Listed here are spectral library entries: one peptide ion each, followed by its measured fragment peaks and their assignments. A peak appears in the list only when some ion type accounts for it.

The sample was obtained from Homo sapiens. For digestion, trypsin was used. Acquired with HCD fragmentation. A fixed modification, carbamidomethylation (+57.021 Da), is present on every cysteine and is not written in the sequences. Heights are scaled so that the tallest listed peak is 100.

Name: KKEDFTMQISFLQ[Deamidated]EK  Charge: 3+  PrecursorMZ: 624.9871
752.381[100] y6
865.473[52] y7
120.081[34] imm. F
880.422[29] b7
665.345[28] y5
518.282[27] y4
749.375[23] b6
504.742[22] b8++
1008.484[21] b8
387.187[21] y3-H2O
993.519[20] y8
976.506[19] y8-NH3
488.264[13] y8-H2O++
276.154[10] y2
496.233[9] b8-NH3++
129.102[9] b2++
147.113[9] y1
862.413[8] b7-H2O
1124.562[8] y9
235.107[7] SF internal
648.346[7] b5
440.713[7] b7++
207.112[7] SF-CO internal
348.192[7] ISF internal
Estimated probability: 99%

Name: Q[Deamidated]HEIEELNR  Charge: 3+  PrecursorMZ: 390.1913
289.162[100] y2
402.246[98] y3
396.151[91] b3
531.288[86] y4
378.140[65] b3-H2O
267.109[47] b2
249.098[46] b2-H2O
175.119[40] y1
509.235[35] b4
272.135[35] y2-NH3
491.226[28] b4-H2O
513.279[24] y4-H2O
642.322[19] y5-H2O
638.274[18] b5
110.072[14] imm. H
767.326[13] b6
620.269[11] b5-H2O
385.218[9] y3-NH3
660.327[8] y5
158.092[4] y1-NH3
201.625[4] y3++
Estimated probability: 99%

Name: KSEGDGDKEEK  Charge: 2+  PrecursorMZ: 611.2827
129.102[100] y1-H2O
602.774[100] p-NH3++
602.278[90] p-H2O++
1093.464[85] y10
547.231[39] y10++
276.155[32] y2
1075.454[31] b10
533.292[30] y4
689.273[27] b7
1006.430[26] y9
877.384[25] y8
147.112[21] y1
705.341[21] y6
946.405[19] b9
517.221[19] b5
258.145[17] y2-H2O
216.134[14] b2
345.176[12] b3
130.086[11] y1-NH3
928.399[11] b9-H2O
538.228[6] b10++
101.107[5] a1
820.362[5] y7
929.390[5] b9-NH3
988.422[5] y9-H2O
405.198[5] y3
387.188[4] y3-H2O
199.108[4] b2-NH3
464.702[4] b9-H2O++
198.123[3] b2-H2O
Estimated probability: 99%